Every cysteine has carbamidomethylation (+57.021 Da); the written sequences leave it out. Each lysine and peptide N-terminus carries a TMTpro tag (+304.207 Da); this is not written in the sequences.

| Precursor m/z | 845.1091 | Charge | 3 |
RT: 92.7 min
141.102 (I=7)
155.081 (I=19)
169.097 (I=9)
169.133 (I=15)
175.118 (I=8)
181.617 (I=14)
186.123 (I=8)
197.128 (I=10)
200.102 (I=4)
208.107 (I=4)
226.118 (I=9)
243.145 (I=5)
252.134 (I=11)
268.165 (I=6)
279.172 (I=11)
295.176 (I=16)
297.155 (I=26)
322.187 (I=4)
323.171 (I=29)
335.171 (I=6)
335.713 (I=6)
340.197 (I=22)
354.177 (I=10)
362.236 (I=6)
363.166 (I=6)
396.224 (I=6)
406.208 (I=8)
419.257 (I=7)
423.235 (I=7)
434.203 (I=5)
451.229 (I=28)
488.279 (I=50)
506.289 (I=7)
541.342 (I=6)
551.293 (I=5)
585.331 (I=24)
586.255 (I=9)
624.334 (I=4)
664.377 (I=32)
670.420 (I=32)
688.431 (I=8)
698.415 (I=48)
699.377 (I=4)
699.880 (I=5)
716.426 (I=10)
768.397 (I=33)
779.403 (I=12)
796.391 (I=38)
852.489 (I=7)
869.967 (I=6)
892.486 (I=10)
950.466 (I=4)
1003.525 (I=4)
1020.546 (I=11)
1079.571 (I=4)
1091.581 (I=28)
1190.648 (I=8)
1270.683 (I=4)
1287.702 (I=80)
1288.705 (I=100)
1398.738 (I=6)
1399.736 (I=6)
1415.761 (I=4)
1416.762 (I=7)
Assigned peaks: y1 +R at 175.118 | y2 +F at 322.187 | y3 +T at 423.235 | y4 +Q at 551.293 | y5 +L at 664.377 | y6 +D at 779.403 | y7 +L at 892.486 | y8 +Q at 1020.546 | y9 +A at 1091.581 | y10 +V at 1190.648 | y11 +P at 1287.702 | y12 +Q at 1415.761 | b1 +G at 362.236 | b2 +G at 419.257 | b3 +S[+79.9663] at 586.255 | b5 +PL at 796.391 | b7 +PG at 950.466 | y3-NH3 at 406.208 | y8-NH3 at 1003.525 | y11-NH3 at 1270.683 | y12-NH3 at 1398.738 | y12-H2O²⁺ at 699.377 | b3-H3PO4 at 488.279 | b4-H3PO4 at 585.331 | b5-H3PO4 at 698.415 | b7-H3PO4 at 852.489 | a5 at 768.397 | int(PA-CO) at 141.102 | int(PG) at 155.081 | int(PA) at 169.097 | int(PV-CO) at 169.133 | int(PV) at 197.128 | int(AQ) at 200.102 | int(QP) at 226.118 | int(PGP) at 252.134 | int(LPG) at 268.165 | int(PAQ) at 297.155 | int(PGPA) at 323.171 | int(GPAQ) at 354.177 | int(AQPV) at 396.224 | int(PGPAQ) at 451.229 | int(PVAQLD) at 624.334 | y12-H2O²⁺ isotope at 699.880 | y11 isotope at 1288.705 | y12-NH3 isotope at 1399.736 | y12 isotope at 1416.762
ID: GGS[+79.9663]PLPGPAQPVAQLDLQTFR (secure)
Formula: C104[13C]7H179N28[15N]2O35P | Error: -0.3 ppm | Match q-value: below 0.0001 | Protein match: Cyclin-O (CCNO, P22674) | Position in protein: 79-99 | Precursor neutral mass: 2532.305 Da

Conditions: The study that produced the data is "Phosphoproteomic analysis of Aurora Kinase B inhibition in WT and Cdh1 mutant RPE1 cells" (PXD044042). Sample origin: Homo sapiens. Experimental condition: strain: RPE1; material: cells; tmt mix: wild type and Cdh1 mutant, barasertib and untreated. enzyme=trypsin. MS2 spectra: HCD, acquired on Orbitrap Eclipse.